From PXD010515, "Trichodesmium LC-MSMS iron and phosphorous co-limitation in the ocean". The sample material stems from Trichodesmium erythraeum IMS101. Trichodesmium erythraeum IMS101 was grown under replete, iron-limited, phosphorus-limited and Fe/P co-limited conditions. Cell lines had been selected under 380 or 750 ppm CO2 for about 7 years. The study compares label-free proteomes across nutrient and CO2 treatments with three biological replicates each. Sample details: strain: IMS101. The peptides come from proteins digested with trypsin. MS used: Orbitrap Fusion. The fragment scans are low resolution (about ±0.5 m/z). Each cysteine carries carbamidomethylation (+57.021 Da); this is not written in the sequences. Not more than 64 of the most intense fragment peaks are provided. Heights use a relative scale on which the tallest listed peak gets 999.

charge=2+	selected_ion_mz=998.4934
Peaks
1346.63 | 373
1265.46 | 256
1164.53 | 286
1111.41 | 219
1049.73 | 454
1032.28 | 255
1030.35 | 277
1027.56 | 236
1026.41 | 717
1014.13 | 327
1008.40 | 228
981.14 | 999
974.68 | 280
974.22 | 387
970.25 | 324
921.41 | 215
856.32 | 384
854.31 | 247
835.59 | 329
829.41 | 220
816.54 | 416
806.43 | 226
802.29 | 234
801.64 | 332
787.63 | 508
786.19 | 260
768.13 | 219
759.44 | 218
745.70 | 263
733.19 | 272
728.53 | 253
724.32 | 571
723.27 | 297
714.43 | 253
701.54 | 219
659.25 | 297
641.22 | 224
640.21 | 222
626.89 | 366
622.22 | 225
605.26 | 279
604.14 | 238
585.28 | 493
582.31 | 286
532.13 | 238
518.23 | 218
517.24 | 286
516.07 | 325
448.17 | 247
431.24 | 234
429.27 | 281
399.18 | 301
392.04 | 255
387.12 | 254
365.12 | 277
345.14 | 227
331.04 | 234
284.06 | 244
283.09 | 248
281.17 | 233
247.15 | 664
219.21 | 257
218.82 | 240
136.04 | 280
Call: VFVWTVTHGITDYDQSK
Probability: 0.90
Not ruled out: none in contention
Modifications: none | Matched intensity: 23% | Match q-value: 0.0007 | Species: Trichodesmium erythraeum | Neutral mass: 1994.972 Da | Order taken from the database: V1-F2, V3-W4, T5-T7, G9-I10, T11-D12, Y13-K17
Peak labels: immonium Y (136.04); a2 (219.21); b2 (247.15); y3-NH3 (345.14); b4 (532.13); y10++ (582.31); a5 (605.26); y5-H2O (622.22); y5 (640.21); b6-H2O (714.43); y7 (856.32); b8 (970.25); y9-H2O (1008.40); y9 (1026.41)